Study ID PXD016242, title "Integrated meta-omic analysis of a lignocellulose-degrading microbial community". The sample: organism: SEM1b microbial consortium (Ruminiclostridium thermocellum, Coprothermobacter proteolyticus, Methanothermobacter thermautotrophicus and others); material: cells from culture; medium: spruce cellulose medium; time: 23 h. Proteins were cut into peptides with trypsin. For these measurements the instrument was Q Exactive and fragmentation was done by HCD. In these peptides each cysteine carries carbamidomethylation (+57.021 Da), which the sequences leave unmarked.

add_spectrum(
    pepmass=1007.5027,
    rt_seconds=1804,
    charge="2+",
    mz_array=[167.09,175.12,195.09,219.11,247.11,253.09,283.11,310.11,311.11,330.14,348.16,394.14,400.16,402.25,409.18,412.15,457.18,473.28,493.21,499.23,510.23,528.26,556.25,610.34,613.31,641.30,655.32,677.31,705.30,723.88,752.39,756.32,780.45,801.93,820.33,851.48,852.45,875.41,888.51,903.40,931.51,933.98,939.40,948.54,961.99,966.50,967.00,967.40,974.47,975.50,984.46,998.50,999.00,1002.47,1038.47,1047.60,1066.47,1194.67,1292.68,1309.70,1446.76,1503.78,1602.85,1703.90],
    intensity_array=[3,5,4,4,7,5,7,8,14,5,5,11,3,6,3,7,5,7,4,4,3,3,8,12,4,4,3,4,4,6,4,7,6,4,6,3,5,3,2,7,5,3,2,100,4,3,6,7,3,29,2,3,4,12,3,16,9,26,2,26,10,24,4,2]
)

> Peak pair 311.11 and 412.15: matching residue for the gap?
The peaks are 101.04 apart, matching threonine (T) with residue mass 101.05.

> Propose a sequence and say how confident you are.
{"M[Oxidation]YTVGHDFVPAGIHAGGLR": 0.99}

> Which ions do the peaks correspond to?
167.09 GH-CO internal | 175.12 y1 | 195.09 GH internal | 247.11 b2-CH4SO | 253.09 HD internal | 283.11 a2 | 310.11 GHD internal | 311.11 b2 | 348.16 b3-CH4SO | 394.14 b3-H2O | 400.16 HDF internal | 402.25 y4 | 409.18 VGHD internal | 412.15 b3 | 457.18 GHDF internal | 473.28 y5 | 493.21 b4-H2O | 499.23 HDFV internal | 610.34 y6 | 641.30 b6-CH4SO | 677.31 a6 | 705.30 b6 | 723.88 y14++ | 752.39 y15++ | 780.45 y8 | 801.93 y16++ | 820.33 b7 | 851.48 y9 | 852.45 y17++ | 903.40 b8-CH4SO | 931.51 y10-NH3 | 933.98 y18++ | 939.40 a8 | 948.54 y10 | 967.40 b8 | 975.50 parent-CH4SO++ | 998.50 parent-H2O++ | 999.00 parent-NH3++ | 1002.47 b9-CH4SO | 1038.47 a9 | 1047.60 y11 | 1066.47 b9 | 1194.67 y12 | 1292.68 y13-NH3 | 1309.70 y13 | 1446.76 y14 | 1503.78 y15 | 1602.85 y16 | 1703.90 y17